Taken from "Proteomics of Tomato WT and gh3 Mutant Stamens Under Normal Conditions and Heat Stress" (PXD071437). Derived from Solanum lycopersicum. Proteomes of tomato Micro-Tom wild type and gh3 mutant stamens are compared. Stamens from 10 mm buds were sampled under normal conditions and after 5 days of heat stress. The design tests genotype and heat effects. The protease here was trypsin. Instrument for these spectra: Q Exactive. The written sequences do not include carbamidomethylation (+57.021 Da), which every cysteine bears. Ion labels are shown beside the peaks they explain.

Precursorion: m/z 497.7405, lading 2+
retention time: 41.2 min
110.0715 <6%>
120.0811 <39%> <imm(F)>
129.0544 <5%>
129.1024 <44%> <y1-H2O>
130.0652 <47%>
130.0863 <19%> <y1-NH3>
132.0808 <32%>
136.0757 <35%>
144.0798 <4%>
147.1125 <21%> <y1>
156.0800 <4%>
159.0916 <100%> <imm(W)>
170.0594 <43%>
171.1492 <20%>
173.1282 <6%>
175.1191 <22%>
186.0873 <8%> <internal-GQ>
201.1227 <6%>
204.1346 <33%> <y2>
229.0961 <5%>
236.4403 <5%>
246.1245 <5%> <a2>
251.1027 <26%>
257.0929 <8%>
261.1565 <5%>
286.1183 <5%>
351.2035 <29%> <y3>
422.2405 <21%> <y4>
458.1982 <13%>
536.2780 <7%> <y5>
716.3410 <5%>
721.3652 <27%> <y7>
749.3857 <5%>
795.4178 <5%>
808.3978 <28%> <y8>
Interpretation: WSGQNAFGK
Confidence: firm
Mass error: -0.4 ppm | Matched intensity: 55% | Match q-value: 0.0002 | Residues whose order the peaks leave open: G3-Q4